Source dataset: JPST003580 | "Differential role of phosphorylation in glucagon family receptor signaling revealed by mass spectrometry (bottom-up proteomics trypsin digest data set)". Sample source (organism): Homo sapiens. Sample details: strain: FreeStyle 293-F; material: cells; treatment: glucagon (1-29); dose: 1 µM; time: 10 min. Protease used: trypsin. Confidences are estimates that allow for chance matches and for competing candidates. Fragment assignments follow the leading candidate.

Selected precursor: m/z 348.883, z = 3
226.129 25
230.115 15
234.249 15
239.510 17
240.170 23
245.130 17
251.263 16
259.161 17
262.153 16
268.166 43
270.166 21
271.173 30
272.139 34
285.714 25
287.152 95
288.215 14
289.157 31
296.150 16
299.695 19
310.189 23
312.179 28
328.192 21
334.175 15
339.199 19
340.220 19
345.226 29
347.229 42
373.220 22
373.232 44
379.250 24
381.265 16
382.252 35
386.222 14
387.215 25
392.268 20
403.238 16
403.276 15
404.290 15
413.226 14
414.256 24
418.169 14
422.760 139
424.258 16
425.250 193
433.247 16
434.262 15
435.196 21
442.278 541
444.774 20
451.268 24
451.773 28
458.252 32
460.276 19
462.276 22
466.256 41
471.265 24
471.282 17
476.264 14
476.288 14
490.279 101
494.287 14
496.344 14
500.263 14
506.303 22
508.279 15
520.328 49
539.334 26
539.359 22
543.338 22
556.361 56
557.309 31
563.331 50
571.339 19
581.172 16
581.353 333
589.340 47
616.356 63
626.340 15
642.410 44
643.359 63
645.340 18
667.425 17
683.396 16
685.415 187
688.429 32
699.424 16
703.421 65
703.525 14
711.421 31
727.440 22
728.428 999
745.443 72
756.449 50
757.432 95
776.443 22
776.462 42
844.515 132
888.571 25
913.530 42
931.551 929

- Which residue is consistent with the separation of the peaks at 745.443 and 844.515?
  The peaks are 99.072 apart, matching valine (V) with residue mass 99.068.

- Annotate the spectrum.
  internal PGL at 268.166; y2-NH3 at 271.173; y5^2 at 299.695; y3-NH3 at 328.192; internal SVF at 334.175; y3 at 345.226; y6^2 at 373.232; y7-NH3^2 at 414.256; y7^2 at 422.760; y4-NH3 at 425.250; y4 at 442.278; internal FRPG at 458.252; internal SVFR at 490.279; y5-NH3 at 581.353; b6-NH3 at 683.396; y6-NH3 at 728.428; y6 at 745.443; b7 at 757.432; y7 at 844.515; y8-H2O at 913.530; y8 at 931.551

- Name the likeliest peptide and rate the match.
  ISVFRPGLR, 0.99

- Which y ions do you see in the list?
  y3, y4, y5, y6, y7 and y8.

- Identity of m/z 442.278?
  m/z: 442.278 | Ion: y4 | Description: the last 4 residues (PGLR), charge 1+